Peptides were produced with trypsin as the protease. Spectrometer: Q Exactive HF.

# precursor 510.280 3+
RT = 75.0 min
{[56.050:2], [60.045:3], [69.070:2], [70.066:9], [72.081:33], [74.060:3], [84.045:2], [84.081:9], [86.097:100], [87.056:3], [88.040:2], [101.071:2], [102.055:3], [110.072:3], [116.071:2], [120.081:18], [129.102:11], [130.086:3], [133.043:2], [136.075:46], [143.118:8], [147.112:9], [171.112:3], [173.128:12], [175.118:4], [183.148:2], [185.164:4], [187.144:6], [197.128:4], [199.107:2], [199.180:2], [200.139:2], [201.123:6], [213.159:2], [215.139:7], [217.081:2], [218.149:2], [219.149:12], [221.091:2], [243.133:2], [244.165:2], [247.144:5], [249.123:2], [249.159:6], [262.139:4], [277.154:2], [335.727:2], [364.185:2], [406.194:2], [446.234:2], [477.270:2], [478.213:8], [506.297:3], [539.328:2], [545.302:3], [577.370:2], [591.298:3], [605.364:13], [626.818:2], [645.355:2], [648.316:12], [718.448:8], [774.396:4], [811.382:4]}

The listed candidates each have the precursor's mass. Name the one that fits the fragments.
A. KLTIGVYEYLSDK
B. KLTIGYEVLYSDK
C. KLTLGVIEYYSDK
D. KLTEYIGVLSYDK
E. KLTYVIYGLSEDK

Option E. Per candidate, the matched b and y ions number 3 for A, 3 for B, 3 for C, 3 for D and 11 for E.

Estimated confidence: very strong
Annotation:
147.112 y1
74.060 y1++
262.139 y2
478.213 y4
591.298 y5
648.316 y6
811.382 y7
406.194 y7++
506.297 b4
605.364 b5
718.448 b6
129.102 y1-H2O
130.086 y1-NH3
577.370 a5
143.118 internal GL-CO
171.112 internal GL
173.128 internal LS-CO
185.164 internal VI-CO
187.144 internal LT-CO
197.128 internal LT-H2O
201.123 internal LS
213.159 internal VI
215.139 internal LT
217.081 internal SE
221.091 internal YG
249.159 internal IY-CO
277.154 internal IY
364.185 internal TYV
477.270 internal LTYV
60.045 immonium S
72.081 immonium V
84.045 immonium E-H2O
84.081 immonium K-NH3
86.097 immonium L/I
88.040 immonium D
102.055 immonium E
136.075 immonium Y